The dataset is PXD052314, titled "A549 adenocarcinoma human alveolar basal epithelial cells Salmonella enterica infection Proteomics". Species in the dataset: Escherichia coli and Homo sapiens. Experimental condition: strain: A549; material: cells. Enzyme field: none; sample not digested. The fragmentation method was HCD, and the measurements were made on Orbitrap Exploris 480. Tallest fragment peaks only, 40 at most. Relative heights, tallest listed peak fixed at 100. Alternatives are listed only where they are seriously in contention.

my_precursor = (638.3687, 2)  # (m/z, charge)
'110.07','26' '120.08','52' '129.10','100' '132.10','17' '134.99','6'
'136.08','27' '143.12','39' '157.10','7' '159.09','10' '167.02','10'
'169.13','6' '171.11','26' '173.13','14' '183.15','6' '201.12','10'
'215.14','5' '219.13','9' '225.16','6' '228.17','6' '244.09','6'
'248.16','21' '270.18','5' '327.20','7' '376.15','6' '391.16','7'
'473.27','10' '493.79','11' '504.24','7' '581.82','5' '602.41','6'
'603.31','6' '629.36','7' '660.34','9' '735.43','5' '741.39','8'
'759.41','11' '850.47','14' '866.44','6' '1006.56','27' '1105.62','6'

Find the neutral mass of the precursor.
The value is 1274.723 Da, the product of (m/z − 1.00728) and 2.

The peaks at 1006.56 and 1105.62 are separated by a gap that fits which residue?
Subtraction gives 99.06, which matches the residue mass of valine (V) (99.07).

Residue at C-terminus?
Threonine (T).

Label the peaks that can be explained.
248.16 y2
850.47 y7
1006.56 y9
1105.62 y10
171.11 b2
270.18 b3
327.20 b4
143.12 a2
629.36 prec-18(2+)
391.16 internal DQF
504.24 internal DQFL
120.08 F immonium

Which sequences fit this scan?
GLVGVDQFLVKT
Assignment confidence: 0.99

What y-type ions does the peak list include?
y2, y7, y9 and y10.

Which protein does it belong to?
Elongation factor 2 (EEF2, P13639, Homo sapiens), residues 471 to 482.

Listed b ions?
b2, b3 and b4.

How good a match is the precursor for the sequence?
The theoretical m/z is 638.3690, which gives an error of -0.5 ppm.